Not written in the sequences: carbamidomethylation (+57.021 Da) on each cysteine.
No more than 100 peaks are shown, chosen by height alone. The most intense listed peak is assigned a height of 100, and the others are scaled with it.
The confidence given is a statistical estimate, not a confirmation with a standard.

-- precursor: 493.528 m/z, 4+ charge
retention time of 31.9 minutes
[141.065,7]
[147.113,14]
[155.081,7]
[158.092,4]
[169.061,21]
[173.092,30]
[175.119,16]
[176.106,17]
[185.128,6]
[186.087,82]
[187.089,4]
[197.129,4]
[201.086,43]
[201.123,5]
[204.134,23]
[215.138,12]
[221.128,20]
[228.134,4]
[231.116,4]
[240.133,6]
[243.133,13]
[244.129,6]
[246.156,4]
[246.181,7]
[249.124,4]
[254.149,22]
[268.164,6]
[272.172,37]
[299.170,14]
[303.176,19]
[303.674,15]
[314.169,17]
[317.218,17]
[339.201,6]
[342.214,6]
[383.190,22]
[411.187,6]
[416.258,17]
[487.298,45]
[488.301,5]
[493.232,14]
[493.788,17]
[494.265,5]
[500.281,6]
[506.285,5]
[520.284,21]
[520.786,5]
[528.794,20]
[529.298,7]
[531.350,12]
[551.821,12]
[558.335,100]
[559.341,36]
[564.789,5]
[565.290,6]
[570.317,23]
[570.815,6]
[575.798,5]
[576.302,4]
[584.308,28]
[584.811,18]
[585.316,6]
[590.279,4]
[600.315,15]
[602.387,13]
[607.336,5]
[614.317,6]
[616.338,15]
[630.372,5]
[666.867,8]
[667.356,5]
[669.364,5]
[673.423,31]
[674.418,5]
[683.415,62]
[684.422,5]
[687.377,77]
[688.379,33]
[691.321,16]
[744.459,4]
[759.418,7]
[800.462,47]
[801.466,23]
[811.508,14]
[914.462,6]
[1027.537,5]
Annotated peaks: 147.113: y1; 173.092: a2; 201.086: b2; 204.134: y2; 314.169: b3; 317.218: y3; 531.350: y5; 564.789: b12^2; 565.290: b12^2 M+1; 602.387: y6; 614.317: b13^2; 673.423: y7; 744.459: y8
Proposed peptides: {"AELADKSGKGGNVAAATLIGK": "very strong, 99%"}
Mods: none; Chemical formula: C84H147N25O29; Share of listed intensity explained: 16%; Bond coverage: 10 of 20; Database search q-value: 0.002; Source protein: Large ribosomal subunit protein uL18 (rplR, A0A105YB57); Protein positions: 60-80; Observed mass: 1970.083 Da

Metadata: Species of origin: Burkholderia sp. H5.7(2011). Sample conditions: strain: SRS-46; genome: SAMN08567954; material: cells; treatment: untreated (no uranium); dose: 0 µM uranium; time: 1 day; medium: 4 M medium with 0.04% yeast extract. Peptides were produced with trypsin as the protease. Acquisition instrument: Q Exactive.